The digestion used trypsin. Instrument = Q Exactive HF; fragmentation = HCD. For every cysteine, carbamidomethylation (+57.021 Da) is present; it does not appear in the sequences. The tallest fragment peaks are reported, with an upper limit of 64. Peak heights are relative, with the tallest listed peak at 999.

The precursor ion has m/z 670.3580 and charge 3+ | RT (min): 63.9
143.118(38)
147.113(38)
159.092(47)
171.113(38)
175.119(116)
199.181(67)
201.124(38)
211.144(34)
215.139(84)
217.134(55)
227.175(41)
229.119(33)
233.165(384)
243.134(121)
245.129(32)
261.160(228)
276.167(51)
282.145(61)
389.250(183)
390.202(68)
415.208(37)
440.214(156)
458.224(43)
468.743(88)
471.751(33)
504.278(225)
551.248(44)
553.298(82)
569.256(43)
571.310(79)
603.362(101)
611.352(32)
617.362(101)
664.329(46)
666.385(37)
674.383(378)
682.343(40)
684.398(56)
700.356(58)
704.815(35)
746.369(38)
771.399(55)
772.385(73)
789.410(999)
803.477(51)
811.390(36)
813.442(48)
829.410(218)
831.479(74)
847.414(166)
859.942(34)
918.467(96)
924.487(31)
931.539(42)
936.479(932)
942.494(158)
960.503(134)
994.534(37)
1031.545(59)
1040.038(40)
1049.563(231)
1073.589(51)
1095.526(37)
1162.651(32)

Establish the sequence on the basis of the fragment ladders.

Precursor record: m/z 670.3580 | charge 3+ | neutral mass 2008.052 Da.

Here is the y series, read from the C-terminus and starting from water plus a proton (19.018):
y1 175.119: +156.101 = R
y2 276.167: +101.048 = T
y3 389.250: +113.083 = L/I
y4 504.278: +115.028 = D
y5 617.362: +113.084 = L/I
y6 674.383: +57.021 = G
y7 789.410: +115.027 = maybe D
y8 936.479: +147.069 = F
y9 1049.563: +113.084 = L/I
y10 1162.651: +113.088 = L/I
Difference between MH+ and the last y ion: 846.41 = unidentified residues

Reading the b ions from the N-terminus, with a proton (1.007) as the start:
b2 261.160: +260.153 = tentatively F + L/I, order unknown
b3 390.202: +129.042 = E
b? 746.369: +356.167 = unidentified residues
b? 847.414: +101.045 = T
b? 960.503: +113.089 = L/I
b? 1073.589: +113.086 = L/I

Putting the steps together: <260.153>E<356.167>TLLF<115.027>GLDLTR. This is not a full sequence. Any L could be I.

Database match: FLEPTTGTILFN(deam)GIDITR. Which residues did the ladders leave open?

260.153: FL, 260.152 by calculation
356.167: PTTG, 356.170 by calculation
115.027: N(deam), 115.027 by calculation
Its calculated mass is 2008.052 Da, and the precursor gives 2008.052.

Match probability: 99%
Interpreted peaks: {"175.12": "y1", "276.17": "y2", "389.25": "y3", "504.28": "y4", "617.36": "y5", "674.38": "y6", "789.41": "y7", "936.48": "y8", "468.74": "y8²⁺", "1049.56": "y9", "1162.65": "y10", "261.16": "b2", "390.20": "b3", "746.37": "b7", "847.41": "b8", "960.50": "b9", "1073.59": "b10", "771.40": "y7-H2O", "772.39": "y7-NH3", "918.47": "y8-H2O", "1031.55": "y9-H2O", "829.41": "b8-H2O", "942.49": "b9-H2O", "233.17": "a2", "143.12": "internal GI-CO", "171.11": "internal GI", "199.18": "internal IL-CO", "201.12": "internal ID-CO", "215.14": "internal TI", "227.18": "internal IL", "229.12": "internal ID", "243.13": "internal LE", "458.22": "internal PTTGT", "571.31": "internal PTTGTI"}